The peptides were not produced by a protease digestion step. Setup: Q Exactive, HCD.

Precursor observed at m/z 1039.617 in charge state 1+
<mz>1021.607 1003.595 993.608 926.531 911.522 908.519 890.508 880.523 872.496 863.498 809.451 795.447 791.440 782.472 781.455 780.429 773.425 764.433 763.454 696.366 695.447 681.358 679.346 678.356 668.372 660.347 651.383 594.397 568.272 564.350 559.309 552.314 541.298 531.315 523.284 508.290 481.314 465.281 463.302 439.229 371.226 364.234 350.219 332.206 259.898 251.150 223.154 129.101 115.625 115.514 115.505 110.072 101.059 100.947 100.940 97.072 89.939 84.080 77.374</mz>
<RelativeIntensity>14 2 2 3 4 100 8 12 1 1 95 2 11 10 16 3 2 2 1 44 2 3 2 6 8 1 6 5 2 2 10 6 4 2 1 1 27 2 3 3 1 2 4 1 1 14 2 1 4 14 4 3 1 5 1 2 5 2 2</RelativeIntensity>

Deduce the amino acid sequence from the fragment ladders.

Charge 1+ and m/z 1039.617 put the neutral mass of the precursor at 1038.610 Da.

y ions: C-terminus first, starting mass water plus a proton (19.018):
y(n) 481.314: +462.296 = a gap, left open
y(n) 594.397: +113.083 = L/I
y(n) 695.447: +101.050 = T
y(n) 782.472: +87.025 = S
y(n) 911.522: +129.050 = E
From the final y ion to the whole peptide (MH+): 128.09 = K

b ions, from the N-terminus, starting at a proton (1.007):
b(n) 559.309: +558.302 = a gap, left open
b(n) 696.366: +137.057 = H
b(n) 809.451: +113.085 = L/I
b(n) 908.519: +99.068 = V
From: last b ion; to: whole peptide (MH+ - H2O); difference: 113.09 = L/I

The matched peptide is KESTLHLVL, calculated mass 1038.607 Da. The steps do not tell L from I, so the letters chosen there are not shown by the ladders.

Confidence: 0.99
Interpreted peaks: 84.080: immonium K-17 | 110.072: immonium H | 223.154: int LH-28 | 251.150: int LH | 350.219: int HLV | 364.234: int LHL | 439.229: int STLH | 463.302: y4-18 | 465.281: int TLHL | 481.314: y4 | 531.315: a5 | 541.298: b5-18 | 559.309: b5 | 594.397: y5 | 668.372: a6 | 678.356: b6-18 | 679.346: b6-17 | 695.447: y6 | 696.366: b6 | 781.455: a7 | 782.472: y7 | 791.440: b7-18 | 809.451: b7 | 880.523: a8 | 890.508: b8-18 | 908.519: b8 | 911.522: y8 | 1021.607: precursor-18